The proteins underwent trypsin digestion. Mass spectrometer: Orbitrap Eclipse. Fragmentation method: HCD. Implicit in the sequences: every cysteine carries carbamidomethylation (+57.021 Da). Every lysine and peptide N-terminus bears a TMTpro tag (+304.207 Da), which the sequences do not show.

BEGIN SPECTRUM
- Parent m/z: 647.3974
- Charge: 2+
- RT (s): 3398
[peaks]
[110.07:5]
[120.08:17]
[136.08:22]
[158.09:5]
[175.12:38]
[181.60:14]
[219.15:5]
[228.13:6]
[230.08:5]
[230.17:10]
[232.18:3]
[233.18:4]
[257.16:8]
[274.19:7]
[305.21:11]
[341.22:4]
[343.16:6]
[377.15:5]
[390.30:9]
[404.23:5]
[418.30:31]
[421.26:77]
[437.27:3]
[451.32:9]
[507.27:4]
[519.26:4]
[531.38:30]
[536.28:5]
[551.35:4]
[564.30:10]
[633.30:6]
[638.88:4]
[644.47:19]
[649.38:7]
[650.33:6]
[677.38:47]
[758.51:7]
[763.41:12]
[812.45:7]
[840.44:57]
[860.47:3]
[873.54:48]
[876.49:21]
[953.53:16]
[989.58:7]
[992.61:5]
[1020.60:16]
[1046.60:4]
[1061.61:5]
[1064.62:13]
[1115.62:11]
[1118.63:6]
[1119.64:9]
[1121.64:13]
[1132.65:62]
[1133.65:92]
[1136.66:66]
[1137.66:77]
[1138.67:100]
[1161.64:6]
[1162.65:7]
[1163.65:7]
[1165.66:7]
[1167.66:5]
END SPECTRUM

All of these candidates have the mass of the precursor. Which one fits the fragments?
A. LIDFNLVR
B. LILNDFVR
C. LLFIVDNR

Option B. Matching b and y ions: 7 for A, 13 for B and 5 for C.

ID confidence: firm
Peaks accounted for: 175.12: y1; 274.19: y2; 421.26: y3; 536.28: y4; 650.33: y5; 763.41: y6; 876.49: y7; 418.30: b1; 531.38: b2; 644.47: b3; 758.51: b4; 873.54: b5; 1020.60: b6; 158.09: y1-NH3; 257.16: y2-NH3; 404.23: y3-NH3; 519.26: y4-NH3; 633.30: y5-NH3; 390.30: a1; 992.61: a6; 638.88: precursor-NH3^2; 341.22: internal ILN; 343.16: internal LND; 377.15: internal NDF; 120.08: immonium F; 305.21: cleaved tag